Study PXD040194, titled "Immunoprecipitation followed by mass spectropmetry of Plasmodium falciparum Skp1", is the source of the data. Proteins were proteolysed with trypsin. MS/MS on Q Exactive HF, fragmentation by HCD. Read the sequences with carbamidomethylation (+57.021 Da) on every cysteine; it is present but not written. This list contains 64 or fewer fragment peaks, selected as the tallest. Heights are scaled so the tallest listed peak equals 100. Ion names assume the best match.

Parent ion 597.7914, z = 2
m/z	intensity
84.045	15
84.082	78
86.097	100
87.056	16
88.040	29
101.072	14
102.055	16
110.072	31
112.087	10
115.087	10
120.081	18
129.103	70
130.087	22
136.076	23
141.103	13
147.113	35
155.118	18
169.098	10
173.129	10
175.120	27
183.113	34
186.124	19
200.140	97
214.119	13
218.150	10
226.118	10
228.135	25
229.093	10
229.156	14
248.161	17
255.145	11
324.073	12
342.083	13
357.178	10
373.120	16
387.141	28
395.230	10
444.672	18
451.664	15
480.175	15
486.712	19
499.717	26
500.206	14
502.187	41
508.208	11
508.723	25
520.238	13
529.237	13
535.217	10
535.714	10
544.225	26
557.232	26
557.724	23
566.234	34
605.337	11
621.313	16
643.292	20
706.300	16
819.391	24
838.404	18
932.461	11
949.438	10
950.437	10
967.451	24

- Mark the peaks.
  y1 +K = 147.11; y2 +T = 248.16; y3 +F = 395.23; y7 = 838.40; y8 +E = 967.45; b2 +NL = 228.14; b3 +E = 357.18; y1-H2O = 129.10; y1-NH3 = 130.09; y8-H2O = 949.44; a1 = 87.06; a2 = 200.14; immonium E-H2O = 84.05; immonium K-NH3 = 84.08; immonium L/I = 86.10; immonium E = 102.06; immonium F = 120.08; y8-H2O 13C = 950.44

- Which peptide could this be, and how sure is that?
  1) NLENNNTFTK [99%]

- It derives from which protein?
  Uncharacterized protein (PF3D7_0811600, Q8IAV1), residues 89 to 98.

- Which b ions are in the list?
  b2 and b3.

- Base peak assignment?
  That peak, m/z 86.097, is immonium L/I: the immonium ion of leucine or isoleucine.

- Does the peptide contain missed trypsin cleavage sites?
  Zero missed sites.